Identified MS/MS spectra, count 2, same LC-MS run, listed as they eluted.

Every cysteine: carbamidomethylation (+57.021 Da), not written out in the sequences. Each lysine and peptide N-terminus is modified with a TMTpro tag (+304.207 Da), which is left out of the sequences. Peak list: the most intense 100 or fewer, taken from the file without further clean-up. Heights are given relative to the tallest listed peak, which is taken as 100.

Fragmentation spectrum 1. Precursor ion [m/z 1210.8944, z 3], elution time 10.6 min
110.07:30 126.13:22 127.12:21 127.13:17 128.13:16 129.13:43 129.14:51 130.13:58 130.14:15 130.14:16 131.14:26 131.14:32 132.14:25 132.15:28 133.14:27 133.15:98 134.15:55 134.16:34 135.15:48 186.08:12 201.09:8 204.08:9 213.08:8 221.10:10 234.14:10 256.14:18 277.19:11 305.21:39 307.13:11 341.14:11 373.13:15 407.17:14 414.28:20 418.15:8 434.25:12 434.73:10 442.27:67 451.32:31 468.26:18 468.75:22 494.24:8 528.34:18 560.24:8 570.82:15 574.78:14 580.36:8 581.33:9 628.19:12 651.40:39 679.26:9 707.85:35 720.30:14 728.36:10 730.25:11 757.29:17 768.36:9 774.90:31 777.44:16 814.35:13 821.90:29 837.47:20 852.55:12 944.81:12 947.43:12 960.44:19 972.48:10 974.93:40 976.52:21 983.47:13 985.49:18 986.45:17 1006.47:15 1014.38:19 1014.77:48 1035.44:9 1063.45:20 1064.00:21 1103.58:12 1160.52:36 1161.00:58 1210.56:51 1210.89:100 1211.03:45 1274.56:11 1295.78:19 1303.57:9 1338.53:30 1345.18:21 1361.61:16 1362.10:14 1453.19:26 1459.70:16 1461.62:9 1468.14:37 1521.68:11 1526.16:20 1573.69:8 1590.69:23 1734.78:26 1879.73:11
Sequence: HPEAEDPSAEHPWCAWDICEAWAEK picked at isotope +1 [0.90]
Mods: only the fixed ones | Calculated monoisotopic mass: 3628.6637 Da | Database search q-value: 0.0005 | Protein's organism: Homo sapiens
Assigned peaks: 110.07 [imm(H)]; 126.13 [tag reporter]; 127.12 [tag reporter]; 127.13 [tag reporter]; 128.13 [tag reporter]; 129.13 [tag reporter]; 129.14 [tag reporter]; 130.13 [tag reporter]; 130.14 [tag reporter]; 130.14 [tag reporter]; 131.14 [tag reporter]; 131.14 [tag reporter]; 132.14 [tag reporter]; 132.15 [tag reporter]; 133.14 [tag reporter]; 133.15 [tag reporter]; 134.15 [tag reporter]; 134.16 [tag reporter]; 135.15 [tag reporter]; 305.21 [whole tag]; 414.28 [a1]; 418.15 [internal WCA]; 434.73 [b5 2+]; 442.27 [b1]; 451.32 [y1]; 580.36 [y2]; 651.40 [y3]; 837.47 [y4]; 983.47 [b6]; 1006.47 [y13-NH3 2+]; 1160.52 [b17 2+]; 1210.56 [prec 3+]; 1210.89 [prec 3+ isotope]; 1361.61 [b20 2+]; 1362.10 [b20 2+ isotope]

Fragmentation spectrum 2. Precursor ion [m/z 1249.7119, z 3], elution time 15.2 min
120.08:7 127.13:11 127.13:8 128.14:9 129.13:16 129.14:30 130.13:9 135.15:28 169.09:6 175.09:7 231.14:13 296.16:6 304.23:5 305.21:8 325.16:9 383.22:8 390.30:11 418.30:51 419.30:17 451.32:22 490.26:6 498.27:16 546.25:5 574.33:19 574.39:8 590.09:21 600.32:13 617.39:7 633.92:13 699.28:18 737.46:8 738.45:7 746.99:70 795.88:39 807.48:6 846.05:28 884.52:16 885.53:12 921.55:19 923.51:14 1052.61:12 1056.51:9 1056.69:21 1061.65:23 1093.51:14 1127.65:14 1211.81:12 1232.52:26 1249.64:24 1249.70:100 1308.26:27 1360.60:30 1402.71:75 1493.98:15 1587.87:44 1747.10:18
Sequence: IVGYFVSGCDPSIMGIGPVPAISGALKK picked at isotope +1 [0.90]
Mods: only the fixed ones | Calculated monoisotopic mass: 3745.1132 Da | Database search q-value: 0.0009 | Protein's organism: Homo sapiens
Assigned peaks: 120.08 [imm(F)]; 127.13 [tag reporter]; 127.13 [tag reporter]; 128.14 [tag reporter]; 129.13 [tag reporter]; 129.14 [tag reporter]; 130.13 [tag reporter]; 135.15 [tag reporter]; 390.30 [a1]; 418.30 [b1]; 419.30 [b1 isotope]; 451.32 [y1]; 574.39 [b3]; 737.46 [b4]; 746.99 [y9 2+]; 884.52 [b5]; 885.53 [b5 isotope]; 1052.61 [b7-H2O]; 1127.65 [b8]; 1211.81 [y6]; 1402.71 [b10]

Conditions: The specimen is from Homo sapiens. Cleavage enzyme: trypsin. Fragment spectra were generated by HCD and measured on Orbitrap Astral.